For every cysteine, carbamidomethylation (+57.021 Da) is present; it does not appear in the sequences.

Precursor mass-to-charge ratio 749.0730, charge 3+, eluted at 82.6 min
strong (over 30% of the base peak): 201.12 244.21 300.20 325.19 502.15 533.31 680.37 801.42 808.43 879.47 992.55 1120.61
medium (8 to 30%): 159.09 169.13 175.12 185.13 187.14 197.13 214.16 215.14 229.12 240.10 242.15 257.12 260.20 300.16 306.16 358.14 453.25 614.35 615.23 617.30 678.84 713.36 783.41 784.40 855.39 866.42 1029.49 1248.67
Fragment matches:
y1+ +R: 175.12
y5+: 533.31
y6+ +F: 680.37
y7+ +Q: 808.43
y8+ +A: 879.47
y9+ +L: 992.55
y10+ +Q: 1120.61
y11+ +Q: 1248.67
b2+ +QL: 242.15
b5+ +VM(+15.99)E: 617.30
b7+ +LA: 801.42
b6-NH3+: 713.36
b7-H2O+: 783.41
a2+: 214.16
int PV-CO: 169.13
int LA: 185.13
int PV: 197.13
int VT: 201.12
int QQ: 257.12
int PVQ: 325.19
int PVQQ: 453.25
Shortlist:
#1 QLVM(+15.99)ELAPVQQLAQFSAVTR (very strong)
Precursor mass error: +1.6 ppm; Bonds covered: 11 of 19; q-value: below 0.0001; Measured neutral mass: 2244.197 Da

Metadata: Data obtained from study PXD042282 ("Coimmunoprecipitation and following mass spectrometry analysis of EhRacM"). The sample was prepared from Entamoeba histolytica HM-1:IMSS. Cleavage enzyme: trypsin. The measurements were made on Orbitrap Fusion Lumos.